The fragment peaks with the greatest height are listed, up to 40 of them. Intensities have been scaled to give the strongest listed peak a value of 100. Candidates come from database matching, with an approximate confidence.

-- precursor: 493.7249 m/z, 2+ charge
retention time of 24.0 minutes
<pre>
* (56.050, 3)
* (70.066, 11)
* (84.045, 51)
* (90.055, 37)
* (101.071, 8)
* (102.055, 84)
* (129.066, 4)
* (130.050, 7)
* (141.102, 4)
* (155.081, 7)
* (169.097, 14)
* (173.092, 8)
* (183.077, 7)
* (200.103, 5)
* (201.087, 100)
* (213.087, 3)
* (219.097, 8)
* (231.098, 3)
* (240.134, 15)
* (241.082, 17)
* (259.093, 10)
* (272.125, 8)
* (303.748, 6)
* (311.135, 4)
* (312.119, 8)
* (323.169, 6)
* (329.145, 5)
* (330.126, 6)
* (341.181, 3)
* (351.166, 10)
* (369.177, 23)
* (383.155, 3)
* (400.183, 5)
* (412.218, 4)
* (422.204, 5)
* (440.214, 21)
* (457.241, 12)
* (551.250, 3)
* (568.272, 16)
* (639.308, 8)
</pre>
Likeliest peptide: PAAEAQAEEA
Confidence in the match: firm, 99%
PTMs: none; Molecular formula: C40H63N11O18; Monoisotopic mass: 985.4353 Da; Mass error: -0.0 ppm; Taxon: Fructobacillus tropaeoli; Measured neutral mass: 985.435 Da; Residues whose order the peaks leave open: P1-A2
Identified fragments: 70.066 [imm(P)], 84.045 [imm(E-H2O)], 90.055 [y1], 101.071 [imm(Q)], 102.055 [imm(E)], 141.102 [a2], 169.097 [b2], 200.103 [int AQ], 201.087 [y2-H2O], 219.097 [y2], 231.098 [int EE-CO], 240.134 [b3], 241.082 [int EE-H2O], 259.093 [int EE], 272.125 [int AAE], 311.135 [int EAQ-H2O], 329.145 [int EAQ], 330.126 [y3-H2O], 341.181 [a4], 351.166 [b4-H2O], 369.177 [b4], 400.183 [int AEAQ], 412.218 [a5], 422.204 [b5-H2O], 440.214 [b5], 551.250 [b6-NH3], 568.272 [b6], 639.308 [b7]

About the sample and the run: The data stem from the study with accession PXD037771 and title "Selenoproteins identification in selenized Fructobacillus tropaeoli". Source organism: Fructobacillus tropaeoli. Conditions of this sample: strain: CRL 2034; material: cell-free extract; medium: MRSf; time: 24 h growth; extract: size-exclusion chromatography selenium peak fraction, trypsin digest. Protease used: trypsin. MS instrument: Q Exactive HF | fragmentation: HCD.